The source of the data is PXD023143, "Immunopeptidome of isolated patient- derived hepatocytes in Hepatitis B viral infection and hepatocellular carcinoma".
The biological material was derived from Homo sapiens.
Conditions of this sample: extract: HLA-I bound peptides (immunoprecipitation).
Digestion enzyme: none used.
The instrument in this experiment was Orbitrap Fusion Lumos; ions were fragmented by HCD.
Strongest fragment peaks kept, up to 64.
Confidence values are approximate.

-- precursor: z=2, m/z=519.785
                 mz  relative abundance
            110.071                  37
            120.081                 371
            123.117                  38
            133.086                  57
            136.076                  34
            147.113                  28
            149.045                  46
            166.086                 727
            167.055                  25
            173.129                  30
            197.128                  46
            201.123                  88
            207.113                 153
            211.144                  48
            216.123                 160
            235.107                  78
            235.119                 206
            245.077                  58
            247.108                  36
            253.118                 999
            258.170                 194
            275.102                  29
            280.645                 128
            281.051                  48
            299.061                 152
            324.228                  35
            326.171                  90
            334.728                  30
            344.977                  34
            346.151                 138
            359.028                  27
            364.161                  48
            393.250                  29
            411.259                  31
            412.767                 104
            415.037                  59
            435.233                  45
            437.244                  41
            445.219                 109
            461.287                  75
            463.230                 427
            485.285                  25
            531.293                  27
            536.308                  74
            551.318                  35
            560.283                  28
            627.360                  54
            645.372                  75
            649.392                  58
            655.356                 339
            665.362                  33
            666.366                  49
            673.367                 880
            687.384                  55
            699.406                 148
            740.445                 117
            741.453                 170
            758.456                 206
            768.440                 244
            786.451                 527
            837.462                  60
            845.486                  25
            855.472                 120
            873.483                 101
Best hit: HPEVPLISF, probability 99%
Chemical formula: C50H75N11O13
Theoretical neutral mass: 1037.5546 Da
Neutral mass: 1037.555 Da
Residues whose order the peaks leave open: H1-P2
Labelled peaks:
110.071,immonium H
120.081,immonium F
166.086,y1
173.129,IS-CO internal
197.128,VP internal
201.123,IS internal
211.144,PL internal
235.107,y2-H2O
235.119,b2
253.118,y2
280.645,b5++
324.228,PLI internal
326.171,PEV internal
346.151,b3-H2O
364.161,b3
411.259,PLIS internal
435.233,a4
437.244,b8++
445.219,b4-H2O
463.230,b4
536.308,PEVPL internal
560.283,b5
645.372,a6
649.392,PEVPLI internal
655.356,b6-H2O
673.367,b6
758.456,a7
768.440,b7-H2O
786.451,b7
845.486,a8
855.472,b8-H2O
873.483,b8